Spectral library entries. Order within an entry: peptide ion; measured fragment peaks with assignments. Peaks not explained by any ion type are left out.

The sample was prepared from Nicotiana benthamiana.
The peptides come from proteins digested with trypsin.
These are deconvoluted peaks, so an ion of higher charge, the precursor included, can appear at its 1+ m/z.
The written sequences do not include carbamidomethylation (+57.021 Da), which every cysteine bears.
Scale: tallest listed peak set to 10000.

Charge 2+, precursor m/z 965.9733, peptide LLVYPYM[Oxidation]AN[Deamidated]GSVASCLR
[1442.638,10000] y_13
[1605.701,4729] y_14
[227.175,3181] b_2
[1378.640,3098] y_13-CH4SO
[326.244,2529] b_3
[849.423,1510] y_8
[1035.487,1470] y_10
[1541.704,1200] y_14-CH4SO
[1182.521,964] y_11
[199.180,734] a_2
[408.158,534] int PYM[Oxidation]
[1118.523,410] y_11-CH4SO
[261.123,381] int YP
[233.128,377] int YP-CO
[136.076,371] immonium Y
[1345.588,351] y_12
[606.302,349] y_5
[1424.628,337] y_13-H2O
[461.312,336] a_4
[235.144,318] int VY-CO
[479.195,295] int PYM[Oxidation]A
[535.265,246] y_4
[594.223,235] int PYM[Oxidation]AN[Deamidated]
[1281.588,234] y_12-CH4SO
[489.306,201] b_4
[1704.771,195] y_15
[376.222,166] int LVY
[673.299,166] y_12^2+
[792.402,162] y_7
[705.370,149] y_6
[175.119,130] y_1
[263.139,114] int VY
Estimated confidence: 0.98